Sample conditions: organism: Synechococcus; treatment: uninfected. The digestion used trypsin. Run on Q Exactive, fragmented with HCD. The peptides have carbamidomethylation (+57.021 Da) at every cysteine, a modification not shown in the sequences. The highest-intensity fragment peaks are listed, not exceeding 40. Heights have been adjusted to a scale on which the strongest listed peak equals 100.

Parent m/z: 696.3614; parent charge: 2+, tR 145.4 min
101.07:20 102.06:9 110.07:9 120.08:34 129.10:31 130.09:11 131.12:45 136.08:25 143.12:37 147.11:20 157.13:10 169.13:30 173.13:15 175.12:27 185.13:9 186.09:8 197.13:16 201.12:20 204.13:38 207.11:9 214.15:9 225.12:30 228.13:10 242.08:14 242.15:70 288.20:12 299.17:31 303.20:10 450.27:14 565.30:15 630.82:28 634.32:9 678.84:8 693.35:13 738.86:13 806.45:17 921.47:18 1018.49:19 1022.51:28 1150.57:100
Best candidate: IQGATDLQDFVGK (0.99)
Theoretical neutral mass: 1390.7092 Da; Precursor error: -0.7 ppm; Explained intensity: 61%; Bond coverage: 11 of 12; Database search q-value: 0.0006
Identified fragments:
1150.57 → y11
242.15 → b2
204.13 → y2
120.08 → imm F
299.17 → b3
129.10 → y1-H2O
225.12 → b2-NH3
630.82 → y12-H2O^2+
1022.51 → y9
101.07 → imm Q
147.11 → y1
921.47 → y8
806.45 → y7
565.30 → y5
450.27 → y4
693.35 → y6
130.09 → y1-NH3
303.20 → y3
214.15 → a2
186.09 → int. QG